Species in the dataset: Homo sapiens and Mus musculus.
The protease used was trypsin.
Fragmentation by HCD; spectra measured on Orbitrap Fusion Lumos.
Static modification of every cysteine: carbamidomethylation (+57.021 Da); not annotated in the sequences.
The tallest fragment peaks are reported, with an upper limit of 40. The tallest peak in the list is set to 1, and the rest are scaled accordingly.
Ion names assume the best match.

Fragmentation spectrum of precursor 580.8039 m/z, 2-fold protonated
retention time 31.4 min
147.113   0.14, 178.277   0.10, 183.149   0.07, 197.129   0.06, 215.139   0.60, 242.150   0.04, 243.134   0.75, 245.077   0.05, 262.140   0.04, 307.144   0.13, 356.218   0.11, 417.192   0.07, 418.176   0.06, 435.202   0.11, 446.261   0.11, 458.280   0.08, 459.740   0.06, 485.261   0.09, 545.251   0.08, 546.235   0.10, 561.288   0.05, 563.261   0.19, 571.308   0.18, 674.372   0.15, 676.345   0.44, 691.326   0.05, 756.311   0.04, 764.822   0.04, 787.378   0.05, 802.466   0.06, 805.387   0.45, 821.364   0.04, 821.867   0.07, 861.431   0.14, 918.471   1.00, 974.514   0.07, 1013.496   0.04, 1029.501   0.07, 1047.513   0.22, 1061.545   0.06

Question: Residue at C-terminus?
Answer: Lysine [K].

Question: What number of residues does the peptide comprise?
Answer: It contains 9 residues.

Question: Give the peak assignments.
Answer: 147.11 y1, 307.14 y2, 435.20 y3, 563.26 y4, 676.35 y5, 805.39 y6, 918.47 y7, 459.74 y7²⁺, 1047.51 y8, 243.13 b2, 356.22 b3, 485.26 b4, 417.19 y3-H2O, 418.18 y3-NH3, 545.25 y4-H2O, 546.24 y4-NH3, 787.38 y6-H2O, 1029.50 y8-H2O, 215.14 a2, 242.15 internal IQ

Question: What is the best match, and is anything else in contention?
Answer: {"LELEIQQCK": 0.99}
Likely co-fragmented peptide: VSLGLDENVSK, 2+, precursor 580.81. Ions: 691.33 y6, 861.43 y8, 974.51 y9, 1061.55 y10